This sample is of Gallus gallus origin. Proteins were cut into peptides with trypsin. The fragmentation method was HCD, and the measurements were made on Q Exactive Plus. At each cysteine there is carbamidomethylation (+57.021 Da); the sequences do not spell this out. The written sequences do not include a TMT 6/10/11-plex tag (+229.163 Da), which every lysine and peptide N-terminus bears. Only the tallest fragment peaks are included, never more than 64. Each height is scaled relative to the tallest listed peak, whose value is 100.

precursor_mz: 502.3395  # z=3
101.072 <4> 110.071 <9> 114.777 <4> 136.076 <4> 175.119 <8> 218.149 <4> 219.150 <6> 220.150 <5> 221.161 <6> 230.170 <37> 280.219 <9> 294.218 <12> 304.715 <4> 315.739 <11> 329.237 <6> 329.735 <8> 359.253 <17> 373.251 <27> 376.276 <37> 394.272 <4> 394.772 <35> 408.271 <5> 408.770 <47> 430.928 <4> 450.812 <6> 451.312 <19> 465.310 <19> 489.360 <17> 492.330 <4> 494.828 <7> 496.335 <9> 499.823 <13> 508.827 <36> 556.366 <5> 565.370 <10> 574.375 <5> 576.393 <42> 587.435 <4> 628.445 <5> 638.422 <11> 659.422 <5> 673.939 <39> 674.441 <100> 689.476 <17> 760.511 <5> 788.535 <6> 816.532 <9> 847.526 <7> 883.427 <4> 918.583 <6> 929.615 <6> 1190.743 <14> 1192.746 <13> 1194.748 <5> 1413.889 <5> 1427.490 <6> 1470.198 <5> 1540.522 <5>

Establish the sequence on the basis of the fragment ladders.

The precursor ion at m/z 502.3395 carries charge 3+, so its neutral mass is 1503.997 Da.

Starting from water plus a proton (19.018), the y series reads from the C-terminus:
y1 376.276: +357.258 = K(+229.16)
y2 489.360: +113.084 = L/I
y3 576.393: +87.033 = S
y4 689.476: +113.083 = L/I
y5 760.511: +71.035 = A
y7 918.583: +158.072 = a gap that may be A + S, or G + T (this step gives no order)
What remains between the final y ion and the whole peptide (MH+)? 586.42 = K(+229.16) with the terminal +229.16

Stepping through the b ions from the N-terminus, beginning from a proton (1.007):
b1 587.435: +586.428 = K(+229.16) with the terminal +229.16
b? 816.532: +229.097 = a gap that may be Q + T (this step gives no order)
b? 929.615: +113.083 = L/I
Between the last b ion and the whole peptide (MH+ - H2O): 557.38 = a gap that this step does not resolve

These steps get as far as K[158.072 Da]ALSLK, leaving the gaps open. Any L could be I.

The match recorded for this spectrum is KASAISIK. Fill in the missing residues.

158.072 Da is AS, whose residues add up to 158.069.
Peptide mass: 1503.996 Da (calculated).

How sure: almost certain, 99%
Interpreted peaks: 230.170 tag ion | 294.218 b1(2+) | 329.735 b2(2+) | 359.253 y1-17 | 373.251 b3(2+) | 376.276 y1 | 408.770 b4(2+) | 465.310 b5(2+) | 489.360 y2 | 496.335 p-18(3+) | 499.823 b6-18(2+) | 508.827 b6(2+) | 556.366 b7-18(2+) | 565.370 b7(2+) | 576.393 y3 | 587.435 b1 | 689.476 y4 | 760.511 y5 | 788.535 a4 | 816.532 b4 | 918.583 y7 | 929.615 b5